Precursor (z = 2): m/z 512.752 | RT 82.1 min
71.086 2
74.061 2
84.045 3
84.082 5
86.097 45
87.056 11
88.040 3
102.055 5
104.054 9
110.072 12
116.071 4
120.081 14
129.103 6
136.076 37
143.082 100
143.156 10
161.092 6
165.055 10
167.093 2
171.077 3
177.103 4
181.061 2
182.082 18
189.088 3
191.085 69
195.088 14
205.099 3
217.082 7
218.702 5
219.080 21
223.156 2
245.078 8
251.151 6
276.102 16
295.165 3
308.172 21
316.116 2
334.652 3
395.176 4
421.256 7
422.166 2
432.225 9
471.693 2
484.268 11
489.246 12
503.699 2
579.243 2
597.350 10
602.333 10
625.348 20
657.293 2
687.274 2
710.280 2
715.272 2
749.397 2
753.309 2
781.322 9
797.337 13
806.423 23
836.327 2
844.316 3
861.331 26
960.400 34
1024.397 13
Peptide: SMGFIGHYL (confidence 0.99)
Monoisotopic mass: 1023.4848 Da
Matched intensity: 42%
Cleavages seen: 6 of 8
Species: Homo sapiens
Neutral mass: 1023.489 Da
Order not fixed by the main ion series: S1-M2, Y8-L9
What each peak is: imm L/I = 86.097 | imm M = 104.054 | imm H = 110.072 | imm F = 120.081 | imm Y = 136.076 | a2 = 191.085 | b2 = 219.080 | b3 = 276.102 | y2 = 295.165 | internal-IGH = 308.172 | y3 = 432.225 | y4 = 489.246 | y5 = 602.333 | y6 = 749.397 | y7 = 806.423

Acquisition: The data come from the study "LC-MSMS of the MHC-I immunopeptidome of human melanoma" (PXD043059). In terms of species, the sample is from Homo sapiens. Recorded for this sample: extract: MHC class I immunoprecipitated peptides. The workflow contained no protease digestion step. What were the spectra measured on? orbitrap.